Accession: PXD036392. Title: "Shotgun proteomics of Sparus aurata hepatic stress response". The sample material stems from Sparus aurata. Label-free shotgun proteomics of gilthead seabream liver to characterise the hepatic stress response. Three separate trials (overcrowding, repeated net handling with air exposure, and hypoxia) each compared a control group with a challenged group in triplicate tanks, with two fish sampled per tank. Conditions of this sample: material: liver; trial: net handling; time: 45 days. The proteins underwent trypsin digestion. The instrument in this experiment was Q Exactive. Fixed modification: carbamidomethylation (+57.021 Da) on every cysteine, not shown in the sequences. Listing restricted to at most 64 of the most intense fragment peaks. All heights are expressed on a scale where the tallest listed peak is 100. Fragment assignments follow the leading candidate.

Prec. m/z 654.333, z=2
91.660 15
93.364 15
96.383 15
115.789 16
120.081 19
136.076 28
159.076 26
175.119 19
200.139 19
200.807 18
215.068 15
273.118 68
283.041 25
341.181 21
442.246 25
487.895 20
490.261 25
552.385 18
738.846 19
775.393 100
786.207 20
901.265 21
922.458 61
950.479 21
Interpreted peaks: 175.12 is y1, 490.26 is y4, 775.39 is y7, 922.46 is y8, 159.08 is b2, 273.12 is b3, 120.08 is Imm-F
Peptide: TGNIFGIDDTVR
Confidence: 99%
Matched intensity: 49%
Cleavages seen: 6 of 11
From protein: C3/C5 convertase (LOC115594248, A0A671VIF6)
Residues: 176-187
Taxon: Sparus aurata
Neutral mass: 1306.651 Da
Stretches of unproven order: T1-G2, G6-D8, D9-V11